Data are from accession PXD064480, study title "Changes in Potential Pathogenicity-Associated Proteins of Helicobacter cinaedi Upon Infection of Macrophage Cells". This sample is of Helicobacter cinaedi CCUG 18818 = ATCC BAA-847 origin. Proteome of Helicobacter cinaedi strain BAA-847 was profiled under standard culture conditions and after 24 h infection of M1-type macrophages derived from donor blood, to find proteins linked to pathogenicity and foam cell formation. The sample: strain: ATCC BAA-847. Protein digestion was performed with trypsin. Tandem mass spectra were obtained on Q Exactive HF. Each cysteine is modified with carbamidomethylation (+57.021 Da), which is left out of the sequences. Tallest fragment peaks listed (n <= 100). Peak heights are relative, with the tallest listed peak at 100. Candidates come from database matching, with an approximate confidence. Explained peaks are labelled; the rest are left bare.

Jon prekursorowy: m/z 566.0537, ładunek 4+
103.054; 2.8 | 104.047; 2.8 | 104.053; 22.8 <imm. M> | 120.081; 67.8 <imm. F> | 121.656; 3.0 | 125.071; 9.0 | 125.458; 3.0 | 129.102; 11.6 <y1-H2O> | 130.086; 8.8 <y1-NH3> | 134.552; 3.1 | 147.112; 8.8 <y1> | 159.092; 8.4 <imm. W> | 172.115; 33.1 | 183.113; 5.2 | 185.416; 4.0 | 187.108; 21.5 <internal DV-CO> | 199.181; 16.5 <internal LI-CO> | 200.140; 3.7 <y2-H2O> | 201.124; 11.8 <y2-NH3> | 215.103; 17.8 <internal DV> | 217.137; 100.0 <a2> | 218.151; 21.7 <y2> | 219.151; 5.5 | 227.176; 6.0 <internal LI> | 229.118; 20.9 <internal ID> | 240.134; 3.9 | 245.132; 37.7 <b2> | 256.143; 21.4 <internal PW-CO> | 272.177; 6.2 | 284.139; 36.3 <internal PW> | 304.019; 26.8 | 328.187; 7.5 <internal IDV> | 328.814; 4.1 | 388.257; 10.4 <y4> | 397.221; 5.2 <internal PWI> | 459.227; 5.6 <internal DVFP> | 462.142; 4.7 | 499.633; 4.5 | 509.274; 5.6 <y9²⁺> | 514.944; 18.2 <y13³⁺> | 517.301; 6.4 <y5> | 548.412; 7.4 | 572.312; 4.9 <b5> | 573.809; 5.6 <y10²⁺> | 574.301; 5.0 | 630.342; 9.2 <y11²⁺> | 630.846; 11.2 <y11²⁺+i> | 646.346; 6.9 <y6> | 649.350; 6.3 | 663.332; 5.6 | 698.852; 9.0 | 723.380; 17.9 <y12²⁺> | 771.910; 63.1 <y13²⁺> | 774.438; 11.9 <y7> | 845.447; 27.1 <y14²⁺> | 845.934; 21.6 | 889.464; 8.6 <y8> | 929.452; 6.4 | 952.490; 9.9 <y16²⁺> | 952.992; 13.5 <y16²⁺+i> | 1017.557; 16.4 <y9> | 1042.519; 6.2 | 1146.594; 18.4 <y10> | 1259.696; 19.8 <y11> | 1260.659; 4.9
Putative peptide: MLIDVFPWIEKDKEEGIAK
Certainty: 0.99
Modified residues: none
Calculated mass: 2260.1813 Da
Precursor mass error: +1.9 ppm
Cleavages seen: 15 of 18
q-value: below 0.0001
Order taken from the database: M1-L2, D4-V5, G16-I17